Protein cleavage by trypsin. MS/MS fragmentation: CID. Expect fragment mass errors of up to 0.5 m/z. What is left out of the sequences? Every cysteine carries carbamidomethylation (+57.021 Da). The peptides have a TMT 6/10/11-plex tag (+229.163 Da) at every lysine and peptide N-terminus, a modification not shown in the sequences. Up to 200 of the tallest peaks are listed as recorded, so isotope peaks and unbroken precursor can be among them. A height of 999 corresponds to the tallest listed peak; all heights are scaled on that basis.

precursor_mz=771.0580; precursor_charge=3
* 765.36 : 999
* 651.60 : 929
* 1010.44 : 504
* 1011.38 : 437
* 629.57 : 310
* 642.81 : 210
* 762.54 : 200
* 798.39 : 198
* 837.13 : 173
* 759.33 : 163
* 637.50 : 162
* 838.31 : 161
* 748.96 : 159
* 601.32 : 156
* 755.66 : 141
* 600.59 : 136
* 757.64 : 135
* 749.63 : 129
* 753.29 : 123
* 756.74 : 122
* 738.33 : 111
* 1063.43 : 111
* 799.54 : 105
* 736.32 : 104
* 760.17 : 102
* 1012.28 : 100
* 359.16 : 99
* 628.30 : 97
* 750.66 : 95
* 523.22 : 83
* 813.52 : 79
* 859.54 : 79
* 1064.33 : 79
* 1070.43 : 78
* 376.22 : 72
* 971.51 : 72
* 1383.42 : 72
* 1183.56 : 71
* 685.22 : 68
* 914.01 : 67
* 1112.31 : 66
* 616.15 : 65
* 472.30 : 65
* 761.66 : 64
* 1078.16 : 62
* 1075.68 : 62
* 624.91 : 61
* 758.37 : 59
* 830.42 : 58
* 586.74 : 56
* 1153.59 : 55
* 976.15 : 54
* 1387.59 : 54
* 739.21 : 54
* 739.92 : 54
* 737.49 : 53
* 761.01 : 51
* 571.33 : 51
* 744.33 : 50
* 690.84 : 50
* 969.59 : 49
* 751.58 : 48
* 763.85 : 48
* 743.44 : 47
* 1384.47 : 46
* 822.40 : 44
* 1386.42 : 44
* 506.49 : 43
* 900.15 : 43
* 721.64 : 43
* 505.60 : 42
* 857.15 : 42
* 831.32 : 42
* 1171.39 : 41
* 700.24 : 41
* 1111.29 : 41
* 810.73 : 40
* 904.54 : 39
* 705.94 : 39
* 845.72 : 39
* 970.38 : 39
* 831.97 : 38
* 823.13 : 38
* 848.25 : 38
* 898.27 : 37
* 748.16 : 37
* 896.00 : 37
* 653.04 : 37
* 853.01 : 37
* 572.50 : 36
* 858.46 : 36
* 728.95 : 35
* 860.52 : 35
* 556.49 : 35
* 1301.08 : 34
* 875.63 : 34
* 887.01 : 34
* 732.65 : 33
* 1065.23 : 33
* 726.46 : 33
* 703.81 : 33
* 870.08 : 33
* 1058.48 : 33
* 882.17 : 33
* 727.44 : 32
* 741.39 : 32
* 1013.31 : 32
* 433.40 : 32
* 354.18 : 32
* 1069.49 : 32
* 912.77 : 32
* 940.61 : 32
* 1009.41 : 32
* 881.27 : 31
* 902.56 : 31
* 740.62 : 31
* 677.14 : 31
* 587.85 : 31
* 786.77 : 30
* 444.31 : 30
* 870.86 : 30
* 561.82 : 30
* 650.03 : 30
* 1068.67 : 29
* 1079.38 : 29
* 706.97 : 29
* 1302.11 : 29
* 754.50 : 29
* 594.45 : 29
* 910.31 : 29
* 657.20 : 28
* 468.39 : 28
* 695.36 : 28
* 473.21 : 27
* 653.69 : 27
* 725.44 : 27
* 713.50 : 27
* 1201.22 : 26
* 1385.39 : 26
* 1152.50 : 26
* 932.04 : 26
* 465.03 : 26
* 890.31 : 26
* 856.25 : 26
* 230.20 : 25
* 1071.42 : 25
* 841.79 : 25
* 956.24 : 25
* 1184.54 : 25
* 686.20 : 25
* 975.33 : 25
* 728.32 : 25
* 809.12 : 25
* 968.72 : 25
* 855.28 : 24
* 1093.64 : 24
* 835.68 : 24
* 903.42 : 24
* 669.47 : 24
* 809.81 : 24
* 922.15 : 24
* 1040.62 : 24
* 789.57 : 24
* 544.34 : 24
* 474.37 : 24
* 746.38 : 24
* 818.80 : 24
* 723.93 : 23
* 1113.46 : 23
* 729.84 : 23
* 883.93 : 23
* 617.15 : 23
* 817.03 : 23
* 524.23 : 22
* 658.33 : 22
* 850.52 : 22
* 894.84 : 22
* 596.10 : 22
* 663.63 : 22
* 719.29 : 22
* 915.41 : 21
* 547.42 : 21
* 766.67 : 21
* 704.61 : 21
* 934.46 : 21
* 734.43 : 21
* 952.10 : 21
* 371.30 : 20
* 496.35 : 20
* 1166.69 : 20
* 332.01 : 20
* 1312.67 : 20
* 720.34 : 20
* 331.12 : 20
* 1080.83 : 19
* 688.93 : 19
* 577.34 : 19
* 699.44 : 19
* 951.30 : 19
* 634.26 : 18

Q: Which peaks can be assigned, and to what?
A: y1-NH3 (359.16), y1 (376.22), y2 (523.22), y2 13C (524.23), b9++ (600.59), b10++ (651.60), a5 or y11++ (738.33), b12++ (757.64), p-H2O+++ (765.36), y5 (798.39), y5 13C (799.54), b7 (934.46), y7 (1010.44), b8 (1063.43), b8 13C (1064.33)

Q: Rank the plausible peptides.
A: SNMFGAPEHTPDFGAFK (99%)

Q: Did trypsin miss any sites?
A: None were missed.

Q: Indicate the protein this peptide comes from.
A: Mitochondrial protein C2orf69 homolog (Q9D9H8, Mus musculus), residues 150 to 166.

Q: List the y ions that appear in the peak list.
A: y1, y2, y5 and y7.

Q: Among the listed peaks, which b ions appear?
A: b7, b8, b9, b10 and b12.